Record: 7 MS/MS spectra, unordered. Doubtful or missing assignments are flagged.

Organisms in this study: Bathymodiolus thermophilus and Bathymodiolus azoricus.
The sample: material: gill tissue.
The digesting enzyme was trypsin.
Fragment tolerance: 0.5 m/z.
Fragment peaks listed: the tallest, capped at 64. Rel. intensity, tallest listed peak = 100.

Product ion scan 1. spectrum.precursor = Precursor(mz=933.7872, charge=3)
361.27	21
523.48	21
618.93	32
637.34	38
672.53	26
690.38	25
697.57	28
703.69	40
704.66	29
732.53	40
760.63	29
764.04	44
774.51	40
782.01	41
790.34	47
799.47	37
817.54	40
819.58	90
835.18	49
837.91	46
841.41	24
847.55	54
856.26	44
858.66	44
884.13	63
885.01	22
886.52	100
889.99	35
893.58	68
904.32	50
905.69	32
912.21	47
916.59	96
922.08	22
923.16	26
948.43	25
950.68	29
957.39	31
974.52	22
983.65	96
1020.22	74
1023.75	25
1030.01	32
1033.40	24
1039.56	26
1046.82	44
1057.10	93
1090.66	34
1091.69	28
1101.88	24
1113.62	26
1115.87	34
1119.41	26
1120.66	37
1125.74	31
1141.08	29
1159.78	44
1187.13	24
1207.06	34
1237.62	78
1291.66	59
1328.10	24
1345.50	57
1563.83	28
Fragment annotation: no assignments
Candidate sequences: unassigned

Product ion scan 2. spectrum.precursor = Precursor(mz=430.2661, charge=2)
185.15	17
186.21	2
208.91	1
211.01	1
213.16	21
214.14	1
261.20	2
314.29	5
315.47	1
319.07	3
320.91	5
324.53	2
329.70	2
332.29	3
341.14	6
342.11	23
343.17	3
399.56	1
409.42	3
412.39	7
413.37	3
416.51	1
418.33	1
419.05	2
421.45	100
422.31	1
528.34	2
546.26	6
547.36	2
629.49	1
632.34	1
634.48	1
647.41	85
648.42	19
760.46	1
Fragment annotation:
- y2 +NK, 261.20
- y3 +A, 332.29
- y5 +LT, 546.26
- y6 +T, 647.41
- b2 +VI, 213.16
- b3 +T, 314.29
- b4-H2O, 409.42
- a2, 185.15
- precursor-H2O²⁺, 421.45
- y5 isotope, 547.36
- y6 isotope, 648.42
Candidate sequences:
  VITLTANK: fairly confident, 85%
  anything else: doubtful, 15%

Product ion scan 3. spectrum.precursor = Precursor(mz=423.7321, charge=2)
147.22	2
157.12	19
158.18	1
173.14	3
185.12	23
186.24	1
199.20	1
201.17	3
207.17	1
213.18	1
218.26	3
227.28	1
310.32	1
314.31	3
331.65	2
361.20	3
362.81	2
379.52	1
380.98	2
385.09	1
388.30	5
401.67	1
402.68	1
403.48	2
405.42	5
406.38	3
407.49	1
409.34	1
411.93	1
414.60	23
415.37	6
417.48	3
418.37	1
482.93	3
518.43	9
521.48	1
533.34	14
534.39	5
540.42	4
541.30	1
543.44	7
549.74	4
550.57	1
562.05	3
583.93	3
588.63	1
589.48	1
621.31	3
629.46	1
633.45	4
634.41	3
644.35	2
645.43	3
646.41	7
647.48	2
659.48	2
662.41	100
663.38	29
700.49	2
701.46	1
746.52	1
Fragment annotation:
- y2 +AK, 218.26
- y5 +DSI, 533.34
- y6 +E, 662.41
- y7²⁺ +L, 388.30
- b2 +AL, 185.12
- y6-H2O, 644.35
- y6-NH3, 645.43
- a2, 157.12
- precursor-H2O²⁺, 414.60
- y5 isotope, 534.39
- y6 isotope, 663.38
Candidate sequences:
  ALEDSIAK: fairly confident, 95%

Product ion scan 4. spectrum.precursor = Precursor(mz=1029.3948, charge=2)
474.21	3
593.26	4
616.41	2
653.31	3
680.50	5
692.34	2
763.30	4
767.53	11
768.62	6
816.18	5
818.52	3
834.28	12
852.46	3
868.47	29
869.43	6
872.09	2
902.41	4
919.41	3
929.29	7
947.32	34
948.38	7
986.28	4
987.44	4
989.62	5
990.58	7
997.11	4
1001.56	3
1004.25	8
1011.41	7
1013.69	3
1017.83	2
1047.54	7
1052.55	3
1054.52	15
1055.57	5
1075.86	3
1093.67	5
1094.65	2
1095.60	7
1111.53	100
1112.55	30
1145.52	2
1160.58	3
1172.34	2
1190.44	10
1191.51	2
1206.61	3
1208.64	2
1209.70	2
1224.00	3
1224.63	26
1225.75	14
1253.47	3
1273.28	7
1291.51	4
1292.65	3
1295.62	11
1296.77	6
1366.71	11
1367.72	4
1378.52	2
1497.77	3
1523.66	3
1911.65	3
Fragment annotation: no assignments
Candidate sequences: unidentified

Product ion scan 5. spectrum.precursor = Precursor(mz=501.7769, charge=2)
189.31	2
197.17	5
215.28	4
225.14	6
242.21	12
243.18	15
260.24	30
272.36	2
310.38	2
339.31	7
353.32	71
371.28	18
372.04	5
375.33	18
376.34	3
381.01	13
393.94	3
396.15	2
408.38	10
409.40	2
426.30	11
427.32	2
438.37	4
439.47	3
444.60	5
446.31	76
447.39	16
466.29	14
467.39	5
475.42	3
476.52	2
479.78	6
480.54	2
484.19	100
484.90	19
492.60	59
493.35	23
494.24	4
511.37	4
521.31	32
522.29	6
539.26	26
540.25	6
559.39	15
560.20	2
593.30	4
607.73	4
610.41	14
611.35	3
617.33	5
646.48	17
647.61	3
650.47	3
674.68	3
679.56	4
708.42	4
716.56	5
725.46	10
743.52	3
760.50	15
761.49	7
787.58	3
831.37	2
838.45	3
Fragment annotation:
- y2 +LK, 260.24
- y3 +D, 375.33
- y4 +A, 446.31
- y5 +I, 559.39
- y6 +S, 646.48
- y7 +N, 760.50
- y7²⁺, 381.01
- b2 +EI, 243.18
- y2-H2O, 242.21
- b2-H2O, 225.14
- b3-H2O, 339.31
- b4-H2O, 426.30
- b5-H2O, 539.26
- b6-H2O, 610.41
- b7-H2O, 725.46
- b8-H2O, 838.45
- precursor-H2O²⁺, 492.60
- y3 isotope, 376.34
- y4 isotope, 447.39
- y5 isotope, 560.20
- y6 isotope, 647.61
- y7 isotope, 761.49
Candidate sequences:
  EINSIADLK: fairly confident, 95%

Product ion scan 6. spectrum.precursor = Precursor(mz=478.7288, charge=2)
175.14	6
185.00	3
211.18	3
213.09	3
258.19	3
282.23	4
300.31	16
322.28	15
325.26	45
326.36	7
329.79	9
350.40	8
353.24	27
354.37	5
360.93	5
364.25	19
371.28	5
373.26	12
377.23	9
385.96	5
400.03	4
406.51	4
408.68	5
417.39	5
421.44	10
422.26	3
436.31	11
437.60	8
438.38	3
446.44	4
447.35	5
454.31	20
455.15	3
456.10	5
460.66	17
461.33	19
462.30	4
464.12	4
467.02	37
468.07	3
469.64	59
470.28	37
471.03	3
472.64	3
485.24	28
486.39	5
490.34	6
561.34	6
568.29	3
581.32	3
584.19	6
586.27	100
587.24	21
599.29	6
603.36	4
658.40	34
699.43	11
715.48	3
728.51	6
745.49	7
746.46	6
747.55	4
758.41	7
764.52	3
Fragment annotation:
- y1 +R, 175.14
- y2 +M[+15.9949], 322.28
- y3 +Y, 485.24
- y4 +T, 586.27
- y5 +I, 699.43
- b3 +EGA, 258.19
- b4 +I, 371.28
- y4-H2O, 568.29
- b4-H2O, 353.24
- b5-H2O, 454.31
- precursor-H2O²⁺, 469.64
- b4-H2O isotope, 354.37
- b5-H2O isotope, 455.15
- y3 isotope, 486.39
- y4 isotope, 587.24
Candidate sequences:
  EGAITYM[+15.9949]R: fairly confident, 90%

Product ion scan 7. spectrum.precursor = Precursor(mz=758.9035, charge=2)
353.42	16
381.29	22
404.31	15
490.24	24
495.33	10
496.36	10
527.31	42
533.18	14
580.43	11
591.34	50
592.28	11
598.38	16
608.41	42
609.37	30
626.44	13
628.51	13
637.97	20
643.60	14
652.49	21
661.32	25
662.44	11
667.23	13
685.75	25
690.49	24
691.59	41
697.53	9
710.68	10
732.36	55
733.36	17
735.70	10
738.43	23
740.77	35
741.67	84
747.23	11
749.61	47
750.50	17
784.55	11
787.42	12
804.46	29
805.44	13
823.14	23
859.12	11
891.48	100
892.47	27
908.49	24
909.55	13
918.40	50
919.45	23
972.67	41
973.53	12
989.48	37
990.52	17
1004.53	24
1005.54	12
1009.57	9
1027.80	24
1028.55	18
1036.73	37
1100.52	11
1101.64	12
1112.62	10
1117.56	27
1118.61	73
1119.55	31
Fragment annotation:
- y5, 490.24
- y6 +T, 591.34
- y7 +V, 690.49
- y8 +N, 804.46
- y9 +S, 891.48
- y10 +L, 1004.53
- y11 +N, 1118.61
- y13²⁺ +GV, 637.97
- b6, 626.44
- y8-NH3, 787.42
- b4-H2O, 381.29
- b5-H2O, 495.33
- b6-H2O, 608.41
- b9-H2O, 908.49
- b10-H2O, 1009.57
- a6, 598.38
- precursor-H2O²⁺, 749.61
- y6 isotope, 592.28
- y8 isotope, 805.44
- y9 isotope, 892.47
- b9-H2O isotope, 909.55
- y10 isotope, 1005.54
- y11 isotope, 1119.55
Candidate sequences:
  ELGVNLSNVTGTGQK: confident, 99%